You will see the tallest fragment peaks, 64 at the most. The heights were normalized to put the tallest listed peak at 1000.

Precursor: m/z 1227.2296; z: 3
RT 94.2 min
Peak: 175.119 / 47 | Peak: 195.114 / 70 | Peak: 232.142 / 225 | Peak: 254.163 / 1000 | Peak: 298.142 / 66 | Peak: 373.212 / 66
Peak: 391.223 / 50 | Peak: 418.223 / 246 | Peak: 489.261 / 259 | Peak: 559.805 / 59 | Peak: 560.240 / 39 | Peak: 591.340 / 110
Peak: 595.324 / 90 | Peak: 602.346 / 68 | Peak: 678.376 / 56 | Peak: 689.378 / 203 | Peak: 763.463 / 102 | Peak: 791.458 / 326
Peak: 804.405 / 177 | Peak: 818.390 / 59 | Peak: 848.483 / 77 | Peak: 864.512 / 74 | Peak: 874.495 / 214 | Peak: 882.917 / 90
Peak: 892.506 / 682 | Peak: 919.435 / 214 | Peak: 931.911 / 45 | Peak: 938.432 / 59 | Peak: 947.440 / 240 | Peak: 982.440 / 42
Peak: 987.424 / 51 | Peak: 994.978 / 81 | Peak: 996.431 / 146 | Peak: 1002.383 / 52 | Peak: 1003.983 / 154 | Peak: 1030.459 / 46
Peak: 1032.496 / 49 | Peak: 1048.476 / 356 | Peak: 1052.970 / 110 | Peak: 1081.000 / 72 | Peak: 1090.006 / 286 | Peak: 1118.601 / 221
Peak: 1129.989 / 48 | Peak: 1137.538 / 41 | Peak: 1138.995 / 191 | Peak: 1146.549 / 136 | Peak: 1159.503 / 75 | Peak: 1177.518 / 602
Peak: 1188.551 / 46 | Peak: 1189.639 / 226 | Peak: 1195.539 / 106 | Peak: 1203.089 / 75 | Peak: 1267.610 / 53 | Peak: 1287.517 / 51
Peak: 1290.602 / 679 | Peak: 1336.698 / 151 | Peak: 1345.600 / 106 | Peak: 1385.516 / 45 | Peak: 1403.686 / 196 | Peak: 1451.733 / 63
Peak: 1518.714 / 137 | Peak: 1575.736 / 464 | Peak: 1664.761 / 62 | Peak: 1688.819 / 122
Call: RPHSLSITPEAFDS[+79.9663]DEELGDILEEDDSLAWGR (prob. 0.99)
Molecular formula: C155H236N41O61P
Precursor mass error: +8.3 ppm
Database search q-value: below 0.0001
Measured neutral mass: 3678.667 Da
Peak identities:
Peak: 175.119 / 47 "y1" | Peak: 195.114 / 70 "none" | Peak: 232.142 / 225 "y2" | Peak: 254.163 / 1000 "b2" | Peak: 298.142 / 66 "int. PEA" | Peak: 373.212 / 66 "b3-H2O"
Peak: 391.223 / 50 "b3" | Peak: 418.223 / 246 "y3" | Peak: 489.261 / 259 "y4" | Peak: 559.805 / 59 "b10++" | Peak: 560.240 / 39 "int. PEAFD" | Peak: 591.340 / 110 "b5"
Peak: 595.324 / 90 "b11++" | Peak: 602.346 / 68 "y5" | Peak: 678.376 / 56 "b6" | Peak: 689.378 / 203 "y6" | Peak: 763.463 / 102 "a7" | Peak: 791.458 / 326 "b7"
Peak: 804.405 / 177 "y7" | Peak: 818.390 / 59 "b15-H3PO4++" | Peak: 848.483 / 77 "none" | Peak: 864.512 / 74 "a8" | Peak: 874.495 / 214 "b8-H2O" | Peak: 882.917 / 90 "b16-H3PO4++"
Peak: 892.506 / 682 "b8" | Peak: 919.435 / 214 "y8" | Peak: 931.911 / 45 "b16++" | Peak: 938.432 / 59 "none" | Peak: 947.440 / 240 "b17-H3PO4++" | Peak: 982.440 / 42 "none"
Peak: 987.424 / 51 "b17-H2O++" | Peak: 994.978 / 81 "none" | Peak: 996.431 / 146 "b17++" | Peak: 1002.383 / 52 "none" | Peak: 1003.983 / 154 "b18-H3PO4++" | Peak: 1030.459 / 46 "y9-H2O"
Peak: 1032.496 / 49 "b19-H3PO4++" | Peak: 1048.476 / 356 "y9" | Peak: 1052.970 / 110 "b18++" | Peak: 1081.000 / 72 "none" | Peak: 1090.006 / 286 "b20-H3PO4++" | Peak: 1118.601 / 221 "b10"
Peak: 1129.989 / 48 "b20-H2O++" | Peak: 1137.538 / 41 "none" | Peak: 1138.995 / 191 "b20++" | Peak: 1146.549 / 136 "b21-H3PO4++" | Peak: 1159.503 / 75 "y10-H2O" | Peak: 1177.518 / 602 "y10"
Peak: 1188.551 / 46 "none" | Peak: 1189.639 / 226 "b11" | Peak: 1195.539 / 106 "b21++" | Peak: 1203.089 / 75 "b22-H3PO4++" | Peak: 1267.610 / 53 "b23-H3PO4++" | Peak: 1287.517 / 51 "none"
Peak: 1290.602 / 679 "y11" | Peak: 1336.698 / 151 "b12" | Peak: 1345.600 / 106 "y24-H3PO4++" | Peak: 1385.516 / 45 "none" | Peak: 1403.686 / 196 "y12" | Peak: 1451.733 / 63 "b13"
Peak: 1518.714 / 137 "y13" | Peak: 1575.736 / 464 "y14" | Peak: 1664.761 / 62 "y30-H3PO4++" | Peak: 1688.819 / 122 "y15"

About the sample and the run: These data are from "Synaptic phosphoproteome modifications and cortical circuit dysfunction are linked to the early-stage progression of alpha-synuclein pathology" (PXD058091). Source organism: Mus musculus. The sample: strain: C57; material: sensorimotor cortex homogenate; treatment: alpha-synuclein preformed fibrils; time: 3 months post-injection; extract: phosphopeptide enrichment (PolyMAC). Digested with trypsin. The fragmentation method was HCD, and the measurements were made on Orbitrap Fusion Lumos.